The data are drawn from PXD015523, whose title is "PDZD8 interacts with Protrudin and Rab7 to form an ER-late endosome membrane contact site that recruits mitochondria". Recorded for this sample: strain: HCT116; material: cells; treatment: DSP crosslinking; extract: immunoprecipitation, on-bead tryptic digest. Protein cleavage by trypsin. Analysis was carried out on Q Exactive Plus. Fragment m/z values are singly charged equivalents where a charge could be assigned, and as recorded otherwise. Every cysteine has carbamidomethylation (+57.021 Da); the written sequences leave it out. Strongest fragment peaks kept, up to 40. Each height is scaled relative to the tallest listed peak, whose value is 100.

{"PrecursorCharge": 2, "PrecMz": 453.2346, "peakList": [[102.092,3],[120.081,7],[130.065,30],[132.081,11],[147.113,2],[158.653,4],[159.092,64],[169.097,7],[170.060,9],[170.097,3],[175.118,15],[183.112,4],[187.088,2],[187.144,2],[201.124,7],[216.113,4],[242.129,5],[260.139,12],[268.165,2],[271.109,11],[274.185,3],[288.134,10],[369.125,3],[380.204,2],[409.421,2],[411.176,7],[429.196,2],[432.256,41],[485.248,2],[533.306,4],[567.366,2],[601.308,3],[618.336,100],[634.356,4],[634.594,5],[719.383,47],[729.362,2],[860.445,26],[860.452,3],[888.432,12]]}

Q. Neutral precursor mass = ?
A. Mass (neutral) 904.455 Da, computed as (m/z − 1.00728) × 2.

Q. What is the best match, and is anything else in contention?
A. WTWSAVR 0.99

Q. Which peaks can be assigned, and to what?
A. 159.092: imm W; 175.118: y1; 260.139: a2; 274.185: y2; 288.134: b2; 432.256: y4; 601.308: y5-NH3; 618.336: y5; 719.383: y6

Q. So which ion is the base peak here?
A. Identity of m/z 618.336: y5 - the last 5 residues (WSAVR), charge 1+.

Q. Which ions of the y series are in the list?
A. y1, y2, y4, y5 and y6.

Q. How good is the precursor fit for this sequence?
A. Taking 453.2350 as the calculated m/z, the error equals -1.0 ppm.